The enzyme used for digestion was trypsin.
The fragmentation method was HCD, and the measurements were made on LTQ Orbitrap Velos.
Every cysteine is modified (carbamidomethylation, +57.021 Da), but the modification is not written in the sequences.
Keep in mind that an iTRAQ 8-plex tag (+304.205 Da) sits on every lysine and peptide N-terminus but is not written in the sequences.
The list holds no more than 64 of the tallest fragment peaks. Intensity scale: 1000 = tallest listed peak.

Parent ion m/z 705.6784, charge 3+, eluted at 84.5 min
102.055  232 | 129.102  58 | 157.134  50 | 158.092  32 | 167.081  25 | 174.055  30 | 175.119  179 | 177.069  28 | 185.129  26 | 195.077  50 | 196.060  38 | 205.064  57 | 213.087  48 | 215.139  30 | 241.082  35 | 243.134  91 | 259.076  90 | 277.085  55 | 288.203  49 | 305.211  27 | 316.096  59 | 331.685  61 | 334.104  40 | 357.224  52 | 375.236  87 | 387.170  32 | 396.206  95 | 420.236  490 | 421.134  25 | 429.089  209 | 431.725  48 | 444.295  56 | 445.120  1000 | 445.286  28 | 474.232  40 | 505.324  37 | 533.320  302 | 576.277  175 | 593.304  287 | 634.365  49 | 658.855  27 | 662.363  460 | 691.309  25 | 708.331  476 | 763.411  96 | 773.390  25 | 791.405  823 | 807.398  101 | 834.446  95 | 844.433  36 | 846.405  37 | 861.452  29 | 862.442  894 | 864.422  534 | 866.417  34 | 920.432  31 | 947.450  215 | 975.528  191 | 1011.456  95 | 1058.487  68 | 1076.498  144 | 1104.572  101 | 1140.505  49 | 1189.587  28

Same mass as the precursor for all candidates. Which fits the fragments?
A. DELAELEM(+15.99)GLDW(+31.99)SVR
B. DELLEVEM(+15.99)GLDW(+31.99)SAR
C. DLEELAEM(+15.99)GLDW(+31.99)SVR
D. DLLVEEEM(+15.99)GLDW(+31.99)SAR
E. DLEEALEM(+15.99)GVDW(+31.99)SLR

(E)
Counting the matched b and y ions gives 10 for A, 3 for B, 11 for C, 3 for D and 16 for E.

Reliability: probable, 90%
Matched peaks: 862.442 [b5], 791.405 [b4], 864.422 [y7], 420.236 [b1], 708.331 [y5], 662.363 [b3], 533.320 [b2], 593.304 [y4], 102.055 [immonium E], 947.450 [y8-CH4SO], 975.528 [b6], 175.119 [y1], 576.277 [y4-NH3], 1076.498 [y9-CH4SO], 1104.572 [b7], 807.398 [y6], 763.411 [a4], 834.446 [a5], 1011.456 [y8], 243.134 [LE internal], 259.076 [EM(+15.99)-H2O internal], 375.236 [y3], 205.064 [M(+15.99)G internal], 277.085 [EM(+15.99) internal], 357.224 [y3-H2O], 157.134 [AL-CO internal], 288.203 [y2], 634.365 [a3], 1140.505 [y9], 334.104 [DW(+31.99) internal], 505.324 [a2], 846.405 [y7-H2O], 844.433 [b5-H2O], 158.092 [y1-NH3], 215.139 [LE-CO internal], 1189.587 [y10-CH4SO], 177.069 [M(+15.99)G-CO internal], 305.211 [tag ion], 185.129 [AL internal], 691.309 [y5-NH3], 421.134 [DW(+31.99)S internal], 773.390 [b4-H2O]